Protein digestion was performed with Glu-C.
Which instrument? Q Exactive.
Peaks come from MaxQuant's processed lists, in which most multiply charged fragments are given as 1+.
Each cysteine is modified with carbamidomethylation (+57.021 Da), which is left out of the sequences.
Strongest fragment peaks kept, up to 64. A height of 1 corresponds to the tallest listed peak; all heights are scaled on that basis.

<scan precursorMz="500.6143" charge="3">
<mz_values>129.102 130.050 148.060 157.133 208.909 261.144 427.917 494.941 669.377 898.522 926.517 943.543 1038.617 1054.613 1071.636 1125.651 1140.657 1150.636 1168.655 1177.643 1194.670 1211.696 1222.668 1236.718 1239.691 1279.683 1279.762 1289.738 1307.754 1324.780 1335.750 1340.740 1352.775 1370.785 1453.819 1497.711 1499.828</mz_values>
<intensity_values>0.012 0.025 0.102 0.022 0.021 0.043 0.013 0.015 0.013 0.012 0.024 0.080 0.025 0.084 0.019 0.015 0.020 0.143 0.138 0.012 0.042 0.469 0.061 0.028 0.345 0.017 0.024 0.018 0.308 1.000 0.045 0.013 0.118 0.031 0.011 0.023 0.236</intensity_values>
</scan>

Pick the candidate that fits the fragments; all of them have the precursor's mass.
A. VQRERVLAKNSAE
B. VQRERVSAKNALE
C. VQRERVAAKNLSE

Answer: B
b and y ions matched: 3 for A, 8 for B and 4 for C.

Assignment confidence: 99%
What each peak is: y1 at 148.060, y2 at 261.144, b5 at 669.377, b8 at 926.517, b9 at 1054.613, b10 at 1168.655, b11 at 1239.691, b12 at 1352.775, y1-H2O at 130.050, b10-H2O at 1150.636, b11-NH3 at 1222.668, b12-NH3 at 1335.750, a8 at 898.522, a10 at 1140.657, a11 at 1211.696, a12 at 1324.780, parent-NH3+++ at 494.941, parent at 1499.828